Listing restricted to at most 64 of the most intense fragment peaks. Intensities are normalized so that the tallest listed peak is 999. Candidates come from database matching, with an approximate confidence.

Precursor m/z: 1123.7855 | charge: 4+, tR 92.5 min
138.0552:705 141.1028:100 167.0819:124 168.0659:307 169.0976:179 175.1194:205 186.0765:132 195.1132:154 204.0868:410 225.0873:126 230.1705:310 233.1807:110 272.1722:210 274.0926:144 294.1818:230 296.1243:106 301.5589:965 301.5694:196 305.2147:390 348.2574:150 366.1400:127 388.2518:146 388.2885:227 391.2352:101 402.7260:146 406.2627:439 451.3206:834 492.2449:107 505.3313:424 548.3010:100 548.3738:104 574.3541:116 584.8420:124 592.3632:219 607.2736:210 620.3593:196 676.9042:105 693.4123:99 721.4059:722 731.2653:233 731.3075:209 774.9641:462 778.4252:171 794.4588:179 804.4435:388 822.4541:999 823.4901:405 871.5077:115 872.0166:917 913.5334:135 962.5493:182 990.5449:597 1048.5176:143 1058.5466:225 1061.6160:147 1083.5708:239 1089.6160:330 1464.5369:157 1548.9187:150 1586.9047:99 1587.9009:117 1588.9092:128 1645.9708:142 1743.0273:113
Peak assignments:
mz,ion
822.4541,b5
872.0166,y13++
451.3206,y1
721.4059,b4
990.5449,b7
774.9641,y11++
406.2627,b1
505.3313,b2
823.4901,y12++
305.2147,cleaved tag
804.4435,b5-H2O
1089.6160,b8
294.1818,internal-VPP
592.3632,b3
620.3593,y8++
962.5493,a7
169.0976,internal-PA
794.4588,a5
195.1132,internal-PP
1548.9187,y11
1061.6160,a8
1645.9708,y12
913.5334,y14-H3PO4++
584.8420,y7++
574.3541,b3-H2O
1743.0273,y13
676.9042,y9++
391.2352,internal-PPPV
141.1028,internal-PA-CO
693.4123,a4
Candidates: {"[+304.2071]-TVSETPAVPPVS[+79.9663]EDEDDDDDAT[+79.9663]PPPVIAPRPEHTK[+304.2071]": "good, 90%"}
PTMs: a TMTpro tag on the N-terminus, phosphorylation on S12, phosphorylation on T22 and a TMTpro tag on K35; Chemical formula: C175[13C]14H299N43[15N]4O74P2; Monoisotopic mass: 4491.0905 Da; Error: +5.0 ppm; Protein: non-specific serine/threonine protein kinase (Pak1, G5E884); Species: Mus musculus; Residues the ladder does not order: P6-A7, P9-T22, P25-V26, P29-T34

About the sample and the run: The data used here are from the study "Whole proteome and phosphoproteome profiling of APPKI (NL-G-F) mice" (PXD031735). Sampled organism(s): Mus musculus. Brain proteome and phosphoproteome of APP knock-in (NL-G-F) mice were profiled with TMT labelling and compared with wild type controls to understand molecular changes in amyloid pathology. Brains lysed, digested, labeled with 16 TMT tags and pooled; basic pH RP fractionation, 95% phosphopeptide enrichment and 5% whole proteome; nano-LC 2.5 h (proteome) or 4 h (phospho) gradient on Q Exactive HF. Protein cleavage by trypsin. Mass spectrometer Q Exactive HF, fragmentation HCD.